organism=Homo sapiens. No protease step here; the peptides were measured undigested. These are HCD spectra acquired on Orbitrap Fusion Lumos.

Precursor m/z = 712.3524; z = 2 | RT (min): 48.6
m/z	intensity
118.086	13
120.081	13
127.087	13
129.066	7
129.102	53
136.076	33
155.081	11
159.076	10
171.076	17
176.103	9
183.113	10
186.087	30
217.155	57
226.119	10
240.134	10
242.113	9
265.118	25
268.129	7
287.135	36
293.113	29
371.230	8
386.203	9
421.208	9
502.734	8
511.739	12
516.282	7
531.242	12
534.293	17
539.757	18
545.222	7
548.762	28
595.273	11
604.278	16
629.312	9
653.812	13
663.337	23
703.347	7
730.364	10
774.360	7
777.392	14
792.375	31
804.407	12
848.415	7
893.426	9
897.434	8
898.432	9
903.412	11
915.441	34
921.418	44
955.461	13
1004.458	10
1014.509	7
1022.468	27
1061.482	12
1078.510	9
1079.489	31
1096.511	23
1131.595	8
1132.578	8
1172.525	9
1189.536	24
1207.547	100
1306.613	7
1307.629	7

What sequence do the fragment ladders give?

With m/z 712.3524 and charge 2+, the precursor has a neutral mass of 1422.690 Da.

y series, C-terminal end first, starting from the mass of water plus a proton (19.018):
y1 118.086: +99.068 = V
y2 217.155: +99.069 = V
y 1131.595: +914.440 = an unread stretch
From the last y ion up to MH+: 292.10 = a gap that could be E + Y

In the b series, reading runs from the N-terminus and begins at a proton (1.007):
b2 293.113: +292.106 = a gap that could be E + Y
b3 421.208: +128.095 = K
b4 534.293: +113.085 = L/I
b5 663.337: +129.044 = E
b6 792.375: +129.038 = E
b7 921.418: +129.043 = E
b8 1022.468: +101.050 = T
b9 1079.489: +57.021 = G
b10 1207.547: +128.058 = Q
b11 1306.613: +99.066 = V
End of the b ladder to MH+ - H2O: 99.07 = V

Together the steps give <gap 292.106>KLEEETGQVV, with each open stretch written as its mass. Any L could be I.

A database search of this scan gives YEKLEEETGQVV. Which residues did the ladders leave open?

- YE: calculated 292.106, observed 292.106
Its calculated mass is 1422.688 Da, and the precursor gives 1422.690.

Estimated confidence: 99%
Fragment assignments:
y1	118.086
y2	217.155
y10	1131.595
b2	293.113
b3	421.208
b4	534.293
b5	663.337
b6	792.375
b7	921.418
b8	1022.468
b8++	511.739
b9	1079.489
b10	1207.547
b10++	604.278
b11	1306.613
b11++	653.812
b4-H2O	516.282
b6-H2O	774.360
b7-H2O	903.412
b8-H2O	1004.458
b8-H2O++	502.734
b9-H2O	1061.482
b9-H2O++	531.242
b10-H2O	1189.536
b10-H2O++	595.273
a2	265.118
a7	893.426
precursor-H2O++	703.347
internal TG	159.076
internal GQ	186.087
internal TGQ	287.135
internal EKL	371.230
internal TGQV	386.203
immonium Y	136.076